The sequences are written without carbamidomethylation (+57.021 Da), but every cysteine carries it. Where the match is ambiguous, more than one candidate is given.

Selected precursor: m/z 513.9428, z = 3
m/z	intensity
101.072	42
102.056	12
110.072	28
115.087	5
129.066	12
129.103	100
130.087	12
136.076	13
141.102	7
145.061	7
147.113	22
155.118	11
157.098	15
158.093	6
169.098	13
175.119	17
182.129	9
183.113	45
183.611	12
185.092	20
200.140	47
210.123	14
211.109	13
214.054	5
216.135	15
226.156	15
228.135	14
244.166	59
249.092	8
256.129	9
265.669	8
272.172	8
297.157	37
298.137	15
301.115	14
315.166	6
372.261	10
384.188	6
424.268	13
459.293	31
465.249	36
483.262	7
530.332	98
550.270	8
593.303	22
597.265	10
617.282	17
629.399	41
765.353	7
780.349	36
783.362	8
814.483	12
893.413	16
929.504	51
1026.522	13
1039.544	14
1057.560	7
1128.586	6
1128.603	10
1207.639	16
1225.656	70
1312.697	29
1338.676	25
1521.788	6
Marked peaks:
147.113 → y1
244.166 → y2
372.261 → y3
459.293 → y4
530.332 → y5
265.669 → y5^2
629.399 → y6
814.483 → y8
929.504 → y9
1057.560 → y10
1128.603 → y11
1225.656 → y12
1312.697 → y13
228.135 → b2
315.166 → b3
483.262 → b5
783.362 → b8
129.103 → y1-H2O
130.087 → y1-NH3
226.156 → y2-H2O
1039.544 → y10-H2O
1207.639 → y12-H2O
210.123 → b2-H2O
211.109 → b2-NH3
297.157 → b3-H2O
298.137 → b3-NH3
593.303 → b6-H2O
765.353 → b8-H2O
893.413 → b9-H2O
101.072 → a1
200.140 → a2
141.102 → int PA-CO
157.098 → int SP-CO
169.098 → int PA
185.092 → int SP
216.135 → int SK
256.129 → int SPA
301.115 → int QN[Deamidated]G
384.188 → int SPAQ
597.265 → int PAQN[Deamidated]GQ
Assignment: QVSPAQN[Deamidated]GQVASKPK
Certainty: 99%
Mods: deamidation on N7; Calculated mass: 1538.8053 Da; Error: +0.8 ppm; Cleavages seen: 13 of 14; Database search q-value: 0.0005

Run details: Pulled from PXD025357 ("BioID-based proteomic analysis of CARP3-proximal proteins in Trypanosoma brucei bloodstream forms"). The origin of the sample is Trypanosoma brucei. Conditions of this sample: material: cells; time: bloodstream form. Protease used: trypsin. Acquisition instrument: Q Exactive. Processing: isotope clusters collapsed and converted to charge 1; other peaks left as measured.